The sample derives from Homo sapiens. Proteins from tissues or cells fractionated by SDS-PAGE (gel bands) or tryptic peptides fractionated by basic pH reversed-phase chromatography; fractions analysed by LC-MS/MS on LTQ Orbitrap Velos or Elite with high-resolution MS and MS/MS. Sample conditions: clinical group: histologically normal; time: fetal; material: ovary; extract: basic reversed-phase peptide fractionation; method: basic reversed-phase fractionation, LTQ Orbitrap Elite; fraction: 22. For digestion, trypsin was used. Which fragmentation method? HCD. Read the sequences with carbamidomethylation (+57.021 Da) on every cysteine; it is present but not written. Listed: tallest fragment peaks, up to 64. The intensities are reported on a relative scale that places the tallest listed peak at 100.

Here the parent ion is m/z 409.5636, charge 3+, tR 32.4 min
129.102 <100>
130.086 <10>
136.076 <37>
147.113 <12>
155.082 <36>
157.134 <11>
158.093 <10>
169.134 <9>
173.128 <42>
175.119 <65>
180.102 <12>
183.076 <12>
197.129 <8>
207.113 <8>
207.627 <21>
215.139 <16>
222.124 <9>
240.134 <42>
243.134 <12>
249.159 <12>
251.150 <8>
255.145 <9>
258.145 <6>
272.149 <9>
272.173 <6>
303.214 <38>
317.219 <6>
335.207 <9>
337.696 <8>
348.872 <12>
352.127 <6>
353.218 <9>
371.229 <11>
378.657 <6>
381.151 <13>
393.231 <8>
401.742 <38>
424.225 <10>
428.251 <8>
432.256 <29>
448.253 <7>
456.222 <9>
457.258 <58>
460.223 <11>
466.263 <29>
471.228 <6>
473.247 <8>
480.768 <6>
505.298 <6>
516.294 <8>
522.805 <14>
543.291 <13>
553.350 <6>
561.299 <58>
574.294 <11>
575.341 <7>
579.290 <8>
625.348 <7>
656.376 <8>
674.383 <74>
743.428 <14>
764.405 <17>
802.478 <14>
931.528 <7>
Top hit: [-17.0265]-QALEKLEEKR, very high, 99%
Chemical formula: C53H91N15O18
Monoisotopic mass: 1225.6667 Da
Precursor mass error: +1.9 ppm
Intensity explained: 57%
Bond coverage: 8 of 9
Order taken from the database: Q1-A2
Assigned peaks: 155.082 is a2 | 158.093 is y1-NH3 | 175.119 is y1 | 183.076 is b2 | 207.627 is y3-H2O(2+) | 215.139 is internal LE-CO | 240.134 is internal EK-H2O | 243.134 is internal LE | 258.145 is internal EK | 272.149 is y4-H2O(2+) | 303.214 is y2 | 337.696 is y5(2+) | 348.872 is y8(3+) | 353.218 is internal LEK-H2O | 371.229 is internal LEK | 393.231 is y6-NH3(2+) | 401.742 is y6(2+) | 432.256 is y3 | 457.258 is y7-H2O(2+) | 466.263 is y7(2+) | 522.805 is y8(2+) | 543.291 is y4-H2O | 561.299 is y4 | 656.376 is y5-H2O | 674.383 is y5 | 802.478 is y6 | 931.528 is y7